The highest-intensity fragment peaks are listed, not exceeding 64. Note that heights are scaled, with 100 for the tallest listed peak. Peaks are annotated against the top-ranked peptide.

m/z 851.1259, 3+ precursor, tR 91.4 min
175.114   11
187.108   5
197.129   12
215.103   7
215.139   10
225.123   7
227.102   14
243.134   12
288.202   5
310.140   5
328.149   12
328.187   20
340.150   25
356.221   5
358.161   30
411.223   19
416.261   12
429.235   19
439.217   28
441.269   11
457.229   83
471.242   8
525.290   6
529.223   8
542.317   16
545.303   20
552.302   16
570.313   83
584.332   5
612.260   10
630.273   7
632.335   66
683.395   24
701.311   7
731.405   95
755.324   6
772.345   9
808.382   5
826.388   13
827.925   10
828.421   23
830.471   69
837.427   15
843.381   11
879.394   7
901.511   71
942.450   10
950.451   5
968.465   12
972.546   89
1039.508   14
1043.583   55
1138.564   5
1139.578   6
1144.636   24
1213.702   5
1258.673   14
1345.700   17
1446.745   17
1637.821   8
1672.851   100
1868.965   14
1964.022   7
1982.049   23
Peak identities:
- y2, 288.202
- y3, 416.261
- y4, 545.303
- y5, 632.335
- y6, 731.405
- y7, 830.471
- y8, 901.511
- y9, 972.546
- y10, 1043.583
- y11, 1144.636
- y12, 1258.673
- y13, 1345.700
- y14, 1446.745
- y16, 1672.851
- y18, 1868.965
- y19, 1982.049
- b2, 243.134
- b3, 358.161
- b4, 457.229
- b5, 570.313
- b6, 683.395
- y16-H2O(2+), 827.925
- y16-NH3(2+), 828.421
- b2-H2O, 225.123
- b3-H2O, 340.150
- b4-H2O, 439.217
- b5-H2O, 552.302
- a2, 215.139
- a4, 429.235
- a5, 542.317
- VS internal, 187.108
- PV internal, 197.129
- DV internal, 215.103
- PE internal, 227.102
- PET-H2O internal, 310.140
- PET internal, 328.149
- IDV internal, 328.187
- IDVI internal, 441.269
- PETSN internal, 529.223
- PETSNT internal, 630.273
Suggested sequence: EIDVIIPVPETSNTAAAVVSEQLR 99%
Mods: none
Formula: C111H187N29O39
Error: +0.7 ppm
Explained intensity: 85%
Bond coverage: 19 of 23
Taxon: Sordaria macrospora
Precursor neutral mass: 2550.356 Da

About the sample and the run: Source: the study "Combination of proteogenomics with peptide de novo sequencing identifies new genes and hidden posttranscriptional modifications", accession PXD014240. The sample was taken from Sordaria macrospora. Conditions of this sample: strain: R19027 (wild type); genotype: wild type; genome: PRJNA391581; material: mycelium; time: 7 days; medium: BMM liquid medium; method: trypsin digestion, pH 8. The proteins had been digested by trypsin.